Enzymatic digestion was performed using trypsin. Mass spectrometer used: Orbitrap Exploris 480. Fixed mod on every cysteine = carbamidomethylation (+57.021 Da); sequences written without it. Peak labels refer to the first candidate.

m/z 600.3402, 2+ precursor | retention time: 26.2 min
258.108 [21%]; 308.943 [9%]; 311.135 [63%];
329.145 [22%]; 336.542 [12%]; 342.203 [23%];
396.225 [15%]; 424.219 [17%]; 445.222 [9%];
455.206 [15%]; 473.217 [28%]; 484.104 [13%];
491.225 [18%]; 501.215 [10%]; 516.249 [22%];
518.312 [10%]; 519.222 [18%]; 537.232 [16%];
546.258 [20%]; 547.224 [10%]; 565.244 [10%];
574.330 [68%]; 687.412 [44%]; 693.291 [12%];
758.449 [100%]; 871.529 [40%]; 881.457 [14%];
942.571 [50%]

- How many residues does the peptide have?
  Peptide length = 11 residues.

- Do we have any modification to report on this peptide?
  No, nothing to report.

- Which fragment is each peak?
  758.449 y7 | 574.330 y5 | 311.135 b3-H2O | 942.571 y9 | 687.412 y6 | 871.529 y8 | 329.145 b3 | 258.108 b2 | 424.219 b4-H2O

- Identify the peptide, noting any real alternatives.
  EQALALGTQLR
Est. probability: 99%